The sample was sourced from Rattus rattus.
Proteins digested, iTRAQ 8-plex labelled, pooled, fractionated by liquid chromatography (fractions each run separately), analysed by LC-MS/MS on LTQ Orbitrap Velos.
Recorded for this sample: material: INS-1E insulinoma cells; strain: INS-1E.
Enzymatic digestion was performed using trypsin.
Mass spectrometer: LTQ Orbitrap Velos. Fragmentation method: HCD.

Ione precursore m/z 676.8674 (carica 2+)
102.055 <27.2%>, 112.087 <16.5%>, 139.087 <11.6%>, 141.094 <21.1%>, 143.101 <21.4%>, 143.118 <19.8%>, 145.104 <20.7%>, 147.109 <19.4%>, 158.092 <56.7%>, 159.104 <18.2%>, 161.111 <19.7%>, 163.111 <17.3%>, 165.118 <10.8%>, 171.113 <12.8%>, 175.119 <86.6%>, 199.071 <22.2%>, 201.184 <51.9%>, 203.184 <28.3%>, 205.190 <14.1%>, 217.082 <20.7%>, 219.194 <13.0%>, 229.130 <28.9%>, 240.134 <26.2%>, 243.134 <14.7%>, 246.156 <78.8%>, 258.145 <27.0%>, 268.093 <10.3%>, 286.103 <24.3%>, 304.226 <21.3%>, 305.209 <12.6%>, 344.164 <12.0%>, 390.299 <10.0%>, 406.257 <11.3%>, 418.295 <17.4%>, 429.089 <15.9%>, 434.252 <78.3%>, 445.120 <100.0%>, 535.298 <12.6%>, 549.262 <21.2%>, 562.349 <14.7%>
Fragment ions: immonium E = 102.055 | immonium R-NH3 = 112.087 | y1-NH3+ = 158.092 | y1+ = 175.119 | y2-NH3+ = 229.130 | SGL-H2O internal = 240.134 | y2+ = 246.156 | SGL internal = 258.145 | cleaved tag = 305.209 | a1+ = 390.299 | b1+ = 418.295 | y5+ = 549.262 | b3+ = 562.349
Interpretation: [iTRAQ8plex]-ISGLESSEAR
Confidence: secure, 98%
Modified residues: an iTRAQ 8-plex tag on the N-terminus
Theoretical neutral mass: 1351.7250 Da
Error: -3.5 ppm
Intensity explained: 40%
Cleavages seen: 5 of 9
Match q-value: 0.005
Order not fixed by the main ion series: S2-G3, L4-E5, S6-E8